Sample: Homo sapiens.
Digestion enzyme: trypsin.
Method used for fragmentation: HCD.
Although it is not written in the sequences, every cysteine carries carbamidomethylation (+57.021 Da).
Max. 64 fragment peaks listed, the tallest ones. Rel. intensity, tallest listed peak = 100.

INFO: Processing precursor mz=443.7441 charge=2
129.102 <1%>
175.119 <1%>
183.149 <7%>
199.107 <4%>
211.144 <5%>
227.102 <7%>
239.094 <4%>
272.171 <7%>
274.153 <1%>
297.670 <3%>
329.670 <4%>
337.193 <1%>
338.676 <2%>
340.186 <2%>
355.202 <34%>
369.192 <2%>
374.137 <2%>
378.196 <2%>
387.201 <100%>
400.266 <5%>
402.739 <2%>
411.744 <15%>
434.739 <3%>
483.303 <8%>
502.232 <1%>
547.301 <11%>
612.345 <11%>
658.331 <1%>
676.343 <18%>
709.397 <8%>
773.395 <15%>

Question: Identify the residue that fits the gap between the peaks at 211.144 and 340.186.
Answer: The match is glutamate (E): gap 129.042, residue mass 129.043.

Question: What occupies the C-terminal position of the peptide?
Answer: It is arginine (R).

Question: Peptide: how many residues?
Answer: Number of residues: 7.

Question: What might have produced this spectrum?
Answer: LPEM[+15.9949]KPR - 99%

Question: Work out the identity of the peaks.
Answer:
175.119,y1
183.149,a2
199.107,int. PE-CO
211.144,b2
227.102,int. PE
272.171,y2
274.153,y4^2+
329.670,y5-H2O^2+
338.676,y5^2+
340.186,b3
355.202,y6-CH4SO^2+
374.137,int. PEM[+15.9949]
378.196,y6-H2O^2+
387.201,y6^2+
400.266,y3
411.744,p-CH4SO^2+
434.739,p-H2O^2+
483.303,y4-CH4SO
502.232,int. PEM[+15.9949]K
547.301,y4
612.345,y5-CH4SO
658.331,y5-H2O
676.343,y5
709.397,y6-CH4SO
773.395,y6

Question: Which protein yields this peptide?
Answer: Protein AAR2 homolog (AAR2, Q9Y312), residues 195 to 201.

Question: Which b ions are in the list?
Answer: b2 and b3.

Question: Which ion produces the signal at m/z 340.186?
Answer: mz=340.186; ion=b3; description=the first 3 residues (LPE), charge 1+